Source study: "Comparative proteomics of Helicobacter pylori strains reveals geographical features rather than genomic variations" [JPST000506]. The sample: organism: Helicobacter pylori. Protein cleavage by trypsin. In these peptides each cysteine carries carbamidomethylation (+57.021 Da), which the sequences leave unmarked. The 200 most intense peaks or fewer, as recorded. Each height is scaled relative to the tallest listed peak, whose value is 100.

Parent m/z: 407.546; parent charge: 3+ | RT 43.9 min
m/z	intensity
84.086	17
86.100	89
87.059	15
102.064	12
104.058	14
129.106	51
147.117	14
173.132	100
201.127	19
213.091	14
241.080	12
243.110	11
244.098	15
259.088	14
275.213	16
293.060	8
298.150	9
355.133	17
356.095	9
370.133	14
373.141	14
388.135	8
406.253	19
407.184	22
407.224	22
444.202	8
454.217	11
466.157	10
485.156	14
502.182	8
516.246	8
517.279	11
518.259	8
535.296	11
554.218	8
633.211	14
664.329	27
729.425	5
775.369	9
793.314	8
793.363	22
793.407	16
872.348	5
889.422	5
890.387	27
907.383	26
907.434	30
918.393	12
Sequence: ISLNEEEMKK
ID confidence: confident
Mods: none | Measured neutral mass: 1219.616 Da | Residues the ladder does not order: I1-S2, E7-M8
Marked peaks: 86.100 immonium L/I; 147.117 y1; 173.132 a2; 201.127 b2; 275.213 y2; 373.141 int(NEE); 454.217 y7^2; 502.182 int(NEEE); 517.279 y4-18; 518.259 y4-17; 535.296 y4; 664.329 y5; 775.369 y6-18; 793.363 y6; 889.422 y7-18; 890.387 y7-17; 907.434 y7